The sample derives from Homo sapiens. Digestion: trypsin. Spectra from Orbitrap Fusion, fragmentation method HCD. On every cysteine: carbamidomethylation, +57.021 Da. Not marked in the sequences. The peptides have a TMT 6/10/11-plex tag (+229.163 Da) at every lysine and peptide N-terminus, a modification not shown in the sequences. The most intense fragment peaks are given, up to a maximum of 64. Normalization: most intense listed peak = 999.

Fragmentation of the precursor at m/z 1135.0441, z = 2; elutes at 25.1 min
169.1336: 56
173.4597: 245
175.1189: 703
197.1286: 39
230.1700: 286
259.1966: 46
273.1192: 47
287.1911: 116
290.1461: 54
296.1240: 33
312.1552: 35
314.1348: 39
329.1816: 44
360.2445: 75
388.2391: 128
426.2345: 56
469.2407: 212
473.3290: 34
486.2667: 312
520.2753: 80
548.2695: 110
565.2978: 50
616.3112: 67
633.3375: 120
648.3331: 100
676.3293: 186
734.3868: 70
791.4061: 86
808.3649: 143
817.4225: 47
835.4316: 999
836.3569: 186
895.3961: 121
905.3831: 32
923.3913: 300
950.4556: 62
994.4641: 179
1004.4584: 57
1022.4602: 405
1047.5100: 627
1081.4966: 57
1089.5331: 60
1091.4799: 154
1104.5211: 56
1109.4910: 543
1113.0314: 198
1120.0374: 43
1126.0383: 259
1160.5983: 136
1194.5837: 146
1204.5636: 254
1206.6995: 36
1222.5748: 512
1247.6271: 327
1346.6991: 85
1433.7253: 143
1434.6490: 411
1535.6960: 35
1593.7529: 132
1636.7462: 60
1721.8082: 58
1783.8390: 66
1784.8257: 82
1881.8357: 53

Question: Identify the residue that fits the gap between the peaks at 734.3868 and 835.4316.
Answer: The interval measures 101.0448 and matches threonine (T), residue mass 101.0477.

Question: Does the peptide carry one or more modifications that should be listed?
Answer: No, there is none to report.

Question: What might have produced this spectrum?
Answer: GTCQCSVSLPDTTFPVDR, near certain

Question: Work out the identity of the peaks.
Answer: 175.1189: y1; 290.1461: y2; 486.2667: y4; 633.3375: y5; 734.3868: y6; 835.4316: y7; 950.4556: y8; 1047.5100: y9; 1160.5983: y10; 1247.6271: y11; 1346.6991: y12; 1433.7253: y13; 1593.7529: y14; 1721.8082: y15; 1881.8357: y16; 287.1911: b1; 388.2391: b2; 548.2695: b3; 676.3293: b4; 836.3569: b5; 923.3913: b6; 1022.4602: b7; 1109.4910: b8; 1222.5748: b9; 1434.6490: b11; 1535.6960: b12; 1636.7462: b13; 273.1192: y2-NH3; 469.2407: y4-NH3; 616.3112: y5-NH3; 817.4225: y7-H2O; 905.3831: b6-H2O; 1004.4584: b7-H2O; 1091.4799: b8-H2O; 1204.5636: b9-H2O; 259.1966: a1; 360.2445: a2; 520.2753: a3; 648.3331: a4; 808.3649: a5; 895.3961: a6; 994.4641: a7; 1081.4966: a8; 1194.5837: a9; 1126.0383: p-H2O²⁺; 169.1336: int. PV-CO; 197.1286: int. PV; 296.1240: int. PDT-H2O; 312.1552: int. PVD; 314.1348: int. PDT; 230.1700: intact tag

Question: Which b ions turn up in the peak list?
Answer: b1, b2, b3, b4, b5, b6, b7, b8, b9, b11, b12 and b13.

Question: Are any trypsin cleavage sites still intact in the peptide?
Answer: No missed cleavages.

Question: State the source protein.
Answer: Olfactomedin-4 (OLFM4, Q6UX06), residues 81 to 98.